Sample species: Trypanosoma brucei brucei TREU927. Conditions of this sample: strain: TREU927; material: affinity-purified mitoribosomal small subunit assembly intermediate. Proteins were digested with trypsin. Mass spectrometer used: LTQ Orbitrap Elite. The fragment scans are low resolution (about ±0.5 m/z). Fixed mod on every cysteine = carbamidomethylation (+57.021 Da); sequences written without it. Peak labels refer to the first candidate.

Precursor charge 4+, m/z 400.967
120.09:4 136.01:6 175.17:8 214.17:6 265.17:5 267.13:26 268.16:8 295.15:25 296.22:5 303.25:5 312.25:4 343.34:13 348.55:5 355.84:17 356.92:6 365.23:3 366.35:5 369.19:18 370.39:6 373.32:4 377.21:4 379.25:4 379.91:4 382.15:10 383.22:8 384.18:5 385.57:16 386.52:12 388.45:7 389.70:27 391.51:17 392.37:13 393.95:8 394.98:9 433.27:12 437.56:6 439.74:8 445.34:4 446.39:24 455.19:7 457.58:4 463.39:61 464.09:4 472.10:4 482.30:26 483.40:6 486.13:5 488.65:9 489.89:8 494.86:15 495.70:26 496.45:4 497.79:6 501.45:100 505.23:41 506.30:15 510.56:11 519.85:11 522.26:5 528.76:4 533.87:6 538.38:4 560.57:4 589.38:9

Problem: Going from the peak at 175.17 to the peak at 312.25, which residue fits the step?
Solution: Difference 137.08, in line with histidine (H) (residue mass 137.06).

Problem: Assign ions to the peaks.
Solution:
175.17: y1 +R
312.25: y2 +H
369.19: y3 +G
482.30: y4 +L
355.84: y6^2+ +PM
439.74: y11^3+
463.39: y12^3+ +A
501.45: y13^3+ +N
214.17: b2 +VN
389.70: b7^2+
446.39: b8^2+ +N
494.86: b9^2+ +P
295.15: y2-NH3
267.13: b3-H2O
370.39: y3 iso1
483.40: y4 iso1

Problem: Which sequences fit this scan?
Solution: VNALHELNPMLGHR
Match probability: 0.99
Close rivals: none in contention